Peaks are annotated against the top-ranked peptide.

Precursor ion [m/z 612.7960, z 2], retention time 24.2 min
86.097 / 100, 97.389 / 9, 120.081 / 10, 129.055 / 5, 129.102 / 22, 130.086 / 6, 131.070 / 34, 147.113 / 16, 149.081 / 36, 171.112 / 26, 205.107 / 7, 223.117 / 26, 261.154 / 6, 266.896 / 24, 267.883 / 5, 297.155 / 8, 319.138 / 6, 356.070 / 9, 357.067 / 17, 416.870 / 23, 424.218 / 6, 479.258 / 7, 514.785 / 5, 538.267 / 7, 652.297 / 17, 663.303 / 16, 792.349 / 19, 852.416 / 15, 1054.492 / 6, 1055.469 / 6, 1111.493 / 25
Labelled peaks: 86.097 [L/I immonium], 129.102 [y1-18], 130.086 [y1-17], 147.113 [y1], 171.112 [b2], 261.154 [y2], 424.218 [y3], 538.267 [y4], 652.297 [y5], 852.416 [y7], 1054.492 [y9], 1111.493 [y10]
Candidates, best first:
- IGSDSINNYNK | 99%
Intensity explained: 48% | Bonds covered: 8 of 10 | From protein: N-terminal acetyltransferase B complex subunit MDM20 (MDM20, Q12387) | Precursor neutral mass: 1223.577 Da

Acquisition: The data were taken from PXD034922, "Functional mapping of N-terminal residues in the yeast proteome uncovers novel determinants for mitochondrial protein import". The sample under study is from Saccharomyces cerevisiae. The enzyme used for digestion was trypsin. Run on Q Exactive, fragmented with HCD.